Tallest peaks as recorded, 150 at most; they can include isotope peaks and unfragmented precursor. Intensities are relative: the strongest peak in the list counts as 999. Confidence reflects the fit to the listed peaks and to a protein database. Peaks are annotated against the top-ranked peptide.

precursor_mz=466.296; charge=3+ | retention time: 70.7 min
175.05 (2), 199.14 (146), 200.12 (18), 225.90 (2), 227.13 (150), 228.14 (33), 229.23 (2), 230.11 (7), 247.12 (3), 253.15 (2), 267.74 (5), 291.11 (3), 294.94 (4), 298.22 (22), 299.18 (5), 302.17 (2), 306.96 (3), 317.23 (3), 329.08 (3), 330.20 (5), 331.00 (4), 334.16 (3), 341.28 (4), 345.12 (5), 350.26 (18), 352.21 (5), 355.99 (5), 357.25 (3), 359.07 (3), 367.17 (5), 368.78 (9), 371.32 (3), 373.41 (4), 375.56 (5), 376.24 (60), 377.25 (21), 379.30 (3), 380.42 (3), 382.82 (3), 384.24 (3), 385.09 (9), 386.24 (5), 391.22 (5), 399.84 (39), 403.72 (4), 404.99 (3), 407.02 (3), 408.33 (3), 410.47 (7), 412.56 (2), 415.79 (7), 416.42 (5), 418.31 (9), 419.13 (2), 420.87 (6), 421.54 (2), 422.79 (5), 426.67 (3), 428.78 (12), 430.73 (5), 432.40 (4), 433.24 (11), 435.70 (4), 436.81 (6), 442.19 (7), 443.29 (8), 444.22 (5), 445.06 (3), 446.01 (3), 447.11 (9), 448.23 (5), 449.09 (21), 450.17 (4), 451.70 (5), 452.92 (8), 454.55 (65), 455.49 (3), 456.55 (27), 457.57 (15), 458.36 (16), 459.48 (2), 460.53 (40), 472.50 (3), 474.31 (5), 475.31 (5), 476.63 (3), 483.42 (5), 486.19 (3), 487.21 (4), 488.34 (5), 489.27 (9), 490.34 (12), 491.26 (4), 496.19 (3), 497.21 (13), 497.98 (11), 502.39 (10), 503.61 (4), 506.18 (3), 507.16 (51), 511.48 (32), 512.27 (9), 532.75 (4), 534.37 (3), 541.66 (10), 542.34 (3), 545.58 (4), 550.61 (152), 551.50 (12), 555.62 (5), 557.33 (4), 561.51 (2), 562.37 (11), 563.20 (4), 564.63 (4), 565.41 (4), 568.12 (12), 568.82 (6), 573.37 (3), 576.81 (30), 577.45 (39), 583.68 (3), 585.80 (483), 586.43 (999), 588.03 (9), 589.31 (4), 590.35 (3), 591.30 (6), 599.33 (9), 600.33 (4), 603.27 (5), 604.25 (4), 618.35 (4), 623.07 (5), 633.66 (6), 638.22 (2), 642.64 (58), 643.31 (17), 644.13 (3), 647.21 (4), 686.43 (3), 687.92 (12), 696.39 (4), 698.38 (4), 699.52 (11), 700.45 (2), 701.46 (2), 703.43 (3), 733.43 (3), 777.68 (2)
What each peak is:
y9++	585.80
y8++	550.61
b2+	227.13
a2+	199.14
y1+	376.24
y10++	642.64
y7++	507.16
prec-H2O+++	460.53
y5++	399.84
b10++	511.48
y9-H2O++	576.81
y6++	456.55
b3+	298.22
y1+ isotope	377.25
Likeliest peptide: LLASTLVHSVK(tmt) (99%)
PTMs: a TMT 6/10/11-plex tag on K11
Chemical formula: C61[13C]4H114N15[15N]O17
Calculated mass: 1395.8652 Da
Explained intensity: 41%
Backbone bonds with an ion: 7 of 10
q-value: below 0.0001
Protein: Bcl-2-associated transcription factor 1 (BCLAF1, Q9NYF8)
Position in protein: 570-580
Taxon: Homo sapiens
Neutral mass: 1395.866 Da
Stretches of unproven order: V7-V10

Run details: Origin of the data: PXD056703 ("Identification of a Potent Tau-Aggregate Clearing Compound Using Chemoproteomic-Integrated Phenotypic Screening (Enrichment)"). The sample originates from Homo sapiens. Proteins were cut into peptides with trypsin. Mass spectrometer: Orbitrap Fusion Lumos. Fragmentation method: CID. Expect fragment mass errors of up to 0.5 m/z.